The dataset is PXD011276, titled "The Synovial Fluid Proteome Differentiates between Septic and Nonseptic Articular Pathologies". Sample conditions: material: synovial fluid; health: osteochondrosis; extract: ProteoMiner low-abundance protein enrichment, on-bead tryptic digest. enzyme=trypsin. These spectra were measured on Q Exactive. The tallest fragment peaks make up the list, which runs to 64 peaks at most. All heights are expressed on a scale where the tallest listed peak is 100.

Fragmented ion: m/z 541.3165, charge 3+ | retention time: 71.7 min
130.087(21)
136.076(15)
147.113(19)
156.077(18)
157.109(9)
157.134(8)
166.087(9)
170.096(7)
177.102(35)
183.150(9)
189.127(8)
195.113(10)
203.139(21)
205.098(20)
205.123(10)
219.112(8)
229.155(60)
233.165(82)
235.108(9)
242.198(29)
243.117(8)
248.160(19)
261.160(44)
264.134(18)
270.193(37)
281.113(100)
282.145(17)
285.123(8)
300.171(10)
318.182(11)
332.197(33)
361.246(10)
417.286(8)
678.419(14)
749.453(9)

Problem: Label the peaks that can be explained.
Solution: y1 +K 147.113, y2 +T 248.160, y3 +L 361.246, y6 +GIF 678.419, y7 +A 749.453, b2 +IF 261.160, b3 +A 332.197, y1-NH3 130.087, a2 233.165, int(PPS-H2O) 264.134, int(PPS) 282.145, int(GIF) 318.182

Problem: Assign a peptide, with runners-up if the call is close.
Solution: IFAIPPSFAGIFLTK
Confidence: 99%

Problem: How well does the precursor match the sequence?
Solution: theoretical_mz=541.3166; error=-0.2 ppm.